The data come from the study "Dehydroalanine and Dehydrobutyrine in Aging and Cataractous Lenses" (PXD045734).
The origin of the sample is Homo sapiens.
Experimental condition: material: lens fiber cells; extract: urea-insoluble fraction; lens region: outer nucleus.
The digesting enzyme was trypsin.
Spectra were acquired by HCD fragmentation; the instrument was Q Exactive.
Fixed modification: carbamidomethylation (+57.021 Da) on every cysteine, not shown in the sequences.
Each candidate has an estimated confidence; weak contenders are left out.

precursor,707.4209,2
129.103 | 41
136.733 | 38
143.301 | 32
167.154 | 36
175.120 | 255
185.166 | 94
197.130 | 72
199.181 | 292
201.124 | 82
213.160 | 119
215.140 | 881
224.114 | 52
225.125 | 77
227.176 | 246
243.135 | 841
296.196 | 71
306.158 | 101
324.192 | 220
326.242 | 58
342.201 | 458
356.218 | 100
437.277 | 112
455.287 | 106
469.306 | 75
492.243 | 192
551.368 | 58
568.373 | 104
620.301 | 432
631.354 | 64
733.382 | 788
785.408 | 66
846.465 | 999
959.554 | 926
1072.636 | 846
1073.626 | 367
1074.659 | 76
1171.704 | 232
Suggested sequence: ELVLLLLQWMR (99%)
Calculated mass: 1412.8214 Da
Mass error: +4.1 ppm
Protein match: Plectin (PLEC, Q15149)
Position in protein: 423-433
Residues the ladder does not order: E1-L2
Marked peaks:
ion	m/z
y1	175.120
int(LV-CO)	185.166
int(LL-CO)	199.181
int(LV)	213.160
a2	215.140
b2-H2O	225.125
int(LL)	227.176
b2	243.135
y2	306.158
b3-H2O	324.192
int(LVL)	326.242
b3	342.201
b4-H2O	437.277
b4	455.287
y3	492.243
b5	568.373
y4	620.301
y5	733.382
y6	846.465
y7	959.554
y8	1072.636
y9	1171.704